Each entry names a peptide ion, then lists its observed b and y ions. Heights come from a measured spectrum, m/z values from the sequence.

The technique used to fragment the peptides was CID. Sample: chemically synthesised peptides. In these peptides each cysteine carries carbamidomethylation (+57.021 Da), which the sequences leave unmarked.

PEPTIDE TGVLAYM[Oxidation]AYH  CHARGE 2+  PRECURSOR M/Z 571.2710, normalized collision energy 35
(258.1448,31) "b3+";(319.1401,5) "y2+";(350.6416,2) "y5++";(371.2289,19) "b4+";(386.1602,1) "y6++";(390.1772,8) "y3+";(442.2660,49) "b5+";(492.2364,29) "y8++";
(520.7471,6) "y9++";(537.2126,21) "y4+";(605.3293,9) "b6+";(700.2759,100) "y5+";(752.3647,5) "b7+";(771.3130,88) "y6+";(823.4019,6) "b8+";(884.3971,73) "y7+";
(983.4655,4) "y8+";(986.4652,6) "b9+"

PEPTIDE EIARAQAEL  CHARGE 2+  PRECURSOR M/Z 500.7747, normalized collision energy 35
(235.6397,1) "b4++";(243.1339,45) "b2+";(261.1445,20) "y2+";(271.1583,9) "b5++";(314.1711,12) "b3+";(332.1816,32) "y3+";(335.1876,2) "b6++";(344.1928,2) "y6++";
(370.7061,11) "b7++";(379.7114,4) "y7++";(435.2274,100) "b8++";(436.2534,49) "y8++";(460.2402,13) "y4+";(470.2722,11) "b4+";(531.2773,6) "y5+";(541.3093,5) "b5+";
(669.3679,24) "b6+";(687.3784,13) "y6+";(740.4050,28) "b7+";(758.4155,28) "y7+";(869.4476,29) "b8+";(871.4996,4) "y8+"

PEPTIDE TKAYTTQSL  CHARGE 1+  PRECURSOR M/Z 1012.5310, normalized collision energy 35
(347.1925,7) "y3+";(448.2402,3) "y4+";(464.2504,19) "b4+";(549.2878,13) "y5+";(565.2980,41) "b5+";(666.3457,34) "b6+";(712.3512,21) "y6+";(783.3883,14) "y7+";
(794.4043,100) "b7+";(881.4363,81) "b8+";(911.4833,3) "y8+"